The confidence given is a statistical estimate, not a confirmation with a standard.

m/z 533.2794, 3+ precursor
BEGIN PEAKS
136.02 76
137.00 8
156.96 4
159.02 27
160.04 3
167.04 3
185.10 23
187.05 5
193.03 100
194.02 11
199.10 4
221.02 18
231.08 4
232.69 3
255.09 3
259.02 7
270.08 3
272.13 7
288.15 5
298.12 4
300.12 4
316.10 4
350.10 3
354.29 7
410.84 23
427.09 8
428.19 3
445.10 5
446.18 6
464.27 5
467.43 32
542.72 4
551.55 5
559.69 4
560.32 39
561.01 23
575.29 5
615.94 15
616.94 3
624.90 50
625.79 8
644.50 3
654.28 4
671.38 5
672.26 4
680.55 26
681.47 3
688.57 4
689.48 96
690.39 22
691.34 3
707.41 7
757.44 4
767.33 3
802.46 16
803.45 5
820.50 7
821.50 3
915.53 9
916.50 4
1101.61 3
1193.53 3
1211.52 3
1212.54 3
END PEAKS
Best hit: GYEEWLLNEIR(+10)R(+10) (prob. 0.99)
Molecular formula: C59[13C]12H108N12[15N]8O21; Explained intensity: 70%; Observed mass: 1596.816 Da
Fragment matches: 185.10 y1 | 464.27 y3 | 232.69 y3 2+ | 820.50 y6 | 410.84 y6 2+ | 467.43 y7 2+ | 560.32 y8 2+ | 624.90 y9 2+ | 689.48 y10 2+ | 221.02 b2 | 350.10 b3 | 575.29 y4-H2O | 802.46 y6-H2O | 915.53 y7-H2O | 680.55 y10-H2O 2+ | 193.03 a2 | 136.02 Imm-Y | 159.02 Imm-W | 803.45 y6-H2O iso1 | 821.50 y6 iso1 | 916.50 y7-H2O iso1

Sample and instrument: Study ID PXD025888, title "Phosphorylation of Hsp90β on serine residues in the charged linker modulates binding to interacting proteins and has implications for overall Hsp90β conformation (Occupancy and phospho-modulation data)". This one is from Homo sapiens. Run on Orbitrap Fusion. Low-resolution MS/MS; allow 0.5 m/z on fragment masses.